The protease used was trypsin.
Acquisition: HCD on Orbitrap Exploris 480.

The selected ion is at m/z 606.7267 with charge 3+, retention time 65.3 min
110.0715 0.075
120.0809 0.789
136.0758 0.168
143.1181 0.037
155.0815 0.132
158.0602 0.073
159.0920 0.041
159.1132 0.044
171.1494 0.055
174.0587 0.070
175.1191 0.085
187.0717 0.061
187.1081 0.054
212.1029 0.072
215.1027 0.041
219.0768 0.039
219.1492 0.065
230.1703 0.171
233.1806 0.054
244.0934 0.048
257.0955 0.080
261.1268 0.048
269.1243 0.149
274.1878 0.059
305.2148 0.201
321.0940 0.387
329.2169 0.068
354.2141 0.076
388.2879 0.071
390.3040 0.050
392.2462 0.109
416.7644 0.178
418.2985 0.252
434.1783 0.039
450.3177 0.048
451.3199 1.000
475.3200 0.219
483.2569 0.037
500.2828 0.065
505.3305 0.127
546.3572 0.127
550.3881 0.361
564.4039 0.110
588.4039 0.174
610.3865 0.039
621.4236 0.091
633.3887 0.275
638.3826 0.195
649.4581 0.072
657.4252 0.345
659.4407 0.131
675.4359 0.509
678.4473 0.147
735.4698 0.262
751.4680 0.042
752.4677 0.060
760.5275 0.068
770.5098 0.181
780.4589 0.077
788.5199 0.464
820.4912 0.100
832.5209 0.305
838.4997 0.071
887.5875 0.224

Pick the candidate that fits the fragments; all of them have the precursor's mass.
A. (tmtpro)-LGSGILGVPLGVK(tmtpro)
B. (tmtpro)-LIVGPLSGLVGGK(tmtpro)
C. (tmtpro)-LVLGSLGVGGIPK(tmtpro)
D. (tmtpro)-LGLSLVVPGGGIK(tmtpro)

Answer: D ((tmtpro)-LGLSLVVPGGGIK(tmtpro)). Matched b and y fragment ions: 4 for A, 2 for B, 3 for C and 13 for D.

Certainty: near certain
Assigned peaks:
* 155.0815 = int. PG
* 212.1029 = int. PGG
* 269.1243 = int. PGGG
* 305.2148 = cleaved tag
* 390.3040 = a1
* 416.7644 = y6^2
* 418.2985 = b1
* 451.3199 = y1
* 475.3200 = b2
* 564.4039 = y2
* 588.4039 = b3
* 621.4236 = y3
* 657.4252 = b4-H2O
* 675.4359 = b4
* 678.4473 = y4
* 735.4698 = y5
* 760.5275 = a5
* 770.5098 = b5-H2O
* 788.5199 = b5
* 832.5209 = y6
* 887.5875 = b6